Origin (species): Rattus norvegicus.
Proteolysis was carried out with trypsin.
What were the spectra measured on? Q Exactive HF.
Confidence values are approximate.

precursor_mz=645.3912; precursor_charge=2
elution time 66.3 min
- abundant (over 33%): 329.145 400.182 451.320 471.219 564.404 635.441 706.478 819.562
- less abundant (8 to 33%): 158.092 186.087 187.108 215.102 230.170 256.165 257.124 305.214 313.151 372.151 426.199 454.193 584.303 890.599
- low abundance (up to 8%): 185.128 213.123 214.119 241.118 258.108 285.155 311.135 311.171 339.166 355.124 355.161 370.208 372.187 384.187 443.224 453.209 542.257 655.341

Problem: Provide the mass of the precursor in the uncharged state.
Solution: The expression (m/z − 1.00728) × 2 evaluates to 1288.768 Da.

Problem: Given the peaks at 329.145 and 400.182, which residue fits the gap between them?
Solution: Peak-to-peak difference 71.037; matches alanine (A), residue mass 71.037.

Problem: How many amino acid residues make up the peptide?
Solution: It has 10 residues.

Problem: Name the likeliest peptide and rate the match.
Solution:
1) DVNAAIAAIK(tmtpro) - 99%

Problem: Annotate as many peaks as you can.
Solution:
158.092,internal-NA-CO
185.128,internal-AI
186.087,internal-NA
187.108,a2
214.119,internal-VN
215.102,b2
256.165,internal-AAI
257.124,internal-NAA
285.155,internal-VNA
305.214,tag ion
311.135,b3-H2O
329.145,b3
370.208,internal-NAAI
372.187,a4
400.182,b4
443.224,a5
451.320,y1
453.209,b5-H2O
454.193,b5-NH3
471.219,b5
564.404,y2
584.303,b6
635.441,y3
655.341,b7
706.478,y4
819.562,y5
890.599,y6

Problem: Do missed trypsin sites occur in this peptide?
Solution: It has none.

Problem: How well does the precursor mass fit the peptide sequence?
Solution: The calculated m/z is 645.3910, so the error is +0.2 ppm.

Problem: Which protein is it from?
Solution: Tubulin alpha-4A chain (Tuba4a, Q5XIF6), residues 327 to 336 (other genes whose proteins hold it: 1).